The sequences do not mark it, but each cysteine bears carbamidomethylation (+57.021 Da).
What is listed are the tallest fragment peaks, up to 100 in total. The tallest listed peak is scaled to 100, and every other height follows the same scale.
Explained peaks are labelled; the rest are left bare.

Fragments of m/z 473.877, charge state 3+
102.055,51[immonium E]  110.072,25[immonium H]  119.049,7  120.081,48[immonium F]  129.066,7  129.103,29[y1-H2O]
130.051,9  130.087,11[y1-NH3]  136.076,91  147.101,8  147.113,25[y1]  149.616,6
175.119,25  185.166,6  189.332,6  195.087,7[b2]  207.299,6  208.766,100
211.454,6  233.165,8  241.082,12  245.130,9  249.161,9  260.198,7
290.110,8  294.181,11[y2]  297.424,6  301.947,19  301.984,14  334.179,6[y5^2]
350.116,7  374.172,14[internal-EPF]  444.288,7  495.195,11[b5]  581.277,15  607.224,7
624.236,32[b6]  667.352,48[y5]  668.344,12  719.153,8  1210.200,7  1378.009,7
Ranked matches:
1. GHGENEEPFEFK 99%
Modified residues: none
Molecular formula: C63H86N16O22
Calculated mass: 1418.6103 Da
Observed mass: 1418.609 Da
Residues whose order the peaks leave open: G1-H2, G3-N5, P8-E10

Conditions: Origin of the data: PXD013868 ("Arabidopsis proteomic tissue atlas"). The sample originates from Arabidopsis thaliana. Conditions of this sample: strain: Columbia-0; genotype: wild type. Digestion: trypsin. Data were collected with HCD fragmentation on Q Exactive HF.